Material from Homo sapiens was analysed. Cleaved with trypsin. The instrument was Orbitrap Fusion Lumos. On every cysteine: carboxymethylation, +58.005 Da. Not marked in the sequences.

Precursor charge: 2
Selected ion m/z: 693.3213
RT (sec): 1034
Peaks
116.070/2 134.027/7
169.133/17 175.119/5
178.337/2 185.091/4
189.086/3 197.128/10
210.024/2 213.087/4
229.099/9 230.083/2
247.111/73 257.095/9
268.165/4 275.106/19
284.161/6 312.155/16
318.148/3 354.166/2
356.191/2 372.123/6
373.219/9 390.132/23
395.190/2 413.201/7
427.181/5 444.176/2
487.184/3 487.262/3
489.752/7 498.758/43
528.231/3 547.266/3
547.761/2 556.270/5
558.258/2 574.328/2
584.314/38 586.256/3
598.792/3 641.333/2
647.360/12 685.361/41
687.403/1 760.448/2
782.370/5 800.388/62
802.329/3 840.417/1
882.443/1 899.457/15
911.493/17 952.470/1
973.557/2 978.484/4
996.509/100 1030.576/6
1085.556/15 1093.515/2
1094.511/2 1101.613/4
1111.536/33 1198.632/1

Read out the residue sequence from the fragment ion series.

Precursor neutral mass is 1384.628 Da (m/z 693.3213, charge state 2+).

y ladder from the C-terminus, baseline water + proton = 19.018:
y1 175.119: +156.101 = R
y3 373.219: +198.100 = perhaps P + T (order unknown)
y4 487.262: +114.043 = N
y5 584.314: +97.052 = P
y6 685.361: +101.047 = T
y7 800.388: +115.027 = D
y8 899.457: +99.069 = V
y9 996.509: +97.052 = P
y10 1111.536: +115.027 = D
From the last y ion to the whole peptide (MH+): 274.10 = perhaps C(+58.01) + L/I, or H + H (order unknown)

Series: b; read from: N-terminus; start: a proton (1.007):
b2 275.106: +274.099 = perhaps C(+58.01) + L/I, or H + H (order unknown)
b3 390.132: +115.026 = D
b4 487.184: +97.052 = P
b5 586.256: +99.072 = V
b7 802.329: +216.073 = perhaps D + T, or E + S (order unknown)

Together the steps give (274.099 Da)DPVDTPN(198.100 Da)R, with each open stretch written as its mass.

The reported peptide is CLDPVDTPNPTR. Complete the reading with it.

- C[Carboxymethyl]L: calculated 274.099, observed 274.099
- PT: calculated 198.100, observed 198.100
Whole peptide: calculated 1384.629 Da, measured 1384.628.

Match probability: 0.99
Fragment ions: 175.12 is y1, 373.22 is y3, 487.26 is y4, 584.31 is y5, 685.36 is y6, 800.39 is y7, 899.46 is y8, 996.51 is y9, 498.76 is y9++, 1111.54 is y10, 556.27 is y10++, 275.11 is b2, 390.13 is b3, 487.18 is b4, 586.26 is b5, 802.33 is b7, 356.19 is y3-NH3, 782.37 is y7-H2O, 489.75 is y9-H2O++, 1093.52 is y10-H2O, 1094.51 is y10-NH3, 547.27 is y10-H2O++, 547.76 is y10-NH3++, 257.10 is b2-H2O, 372.12 is b3-H2O, 134.03 is a1, 247.11 is a2, 558.26 is a5, 169.13 is internal-PV-CO, 185.09 is internal-DP-CO, 197.13 is internal-PV, 213.09 is internal-DP, 312.16 is internal-DPV, 413.20 is internal-PVDT, 427.18 is internal-DPVD